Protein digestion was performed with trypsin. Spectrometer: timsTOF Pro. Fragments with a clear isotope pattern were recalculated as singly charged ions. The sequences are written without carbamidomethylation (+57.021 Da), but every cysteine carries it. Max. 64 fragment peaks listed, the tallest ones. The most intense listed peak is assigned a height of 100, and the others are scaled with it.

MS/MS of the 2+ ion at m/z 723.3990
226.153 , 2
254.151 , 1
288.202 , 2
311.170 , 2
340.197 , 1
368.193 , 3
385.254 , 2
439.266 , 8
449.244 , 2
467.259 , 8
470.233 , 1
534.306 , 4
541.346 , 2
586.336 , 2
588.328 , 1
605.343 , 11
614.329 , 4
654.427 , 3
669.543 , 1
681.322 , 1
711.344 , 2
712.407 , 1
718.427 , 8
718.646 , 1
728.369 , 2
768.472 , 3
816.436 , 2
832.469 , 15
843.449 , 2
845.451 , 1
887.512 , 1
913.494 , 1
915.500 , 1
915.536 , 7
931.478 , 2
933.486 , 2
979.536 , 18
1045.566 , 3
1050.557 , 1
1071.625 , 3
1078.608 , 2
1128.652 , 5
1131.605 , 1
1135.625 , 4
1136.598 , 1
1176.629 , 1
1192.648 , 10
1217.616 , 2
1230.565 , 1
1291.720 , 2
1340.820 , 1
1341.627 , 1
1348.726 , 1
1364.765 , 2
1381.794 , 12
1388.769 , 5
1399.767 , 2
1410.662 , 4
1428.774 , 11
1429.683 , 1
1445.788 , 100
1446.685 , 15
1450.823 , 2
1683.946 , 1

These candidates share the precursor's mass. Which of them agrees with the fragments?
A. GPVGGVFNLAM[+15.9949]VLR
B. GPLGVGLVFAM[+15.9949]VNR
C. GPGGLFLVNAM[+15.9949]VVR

Option A, GPVGGVFNLAM[+15.9949]VLR. Count the b and y ions that match: 17 for A, 2 for B and 2 for C.

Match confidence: 99%
Matched peaks: a3 = 226.153, b3 = 254.151, y2 = 288.202, b4 = 311.170, a5 = 340.197, b5 = 368.193, a6 = 439.266, b6 = 467.259, y4 = 534.306, y5-CH4SO = 541.346, a7 = 586.336, y5 = 605.343, b7 = 614.329, y6-CH4SO = 654.427, b8-NH3 = 711.344, y6 = 718.427, b8 = 728.369, y7-CH4SO = 768.472, y7 = 832.469, y8-CH4SO = 915.536, y8 = 979.536, y10-CH4SO = 1071.625, y9 = 1078.608, y11-CH4SO = 1128.652, y10 = 1135.625, y11 = 1192.648, y12 = 1291.720, y13 = 1388.769, prec = 1445.788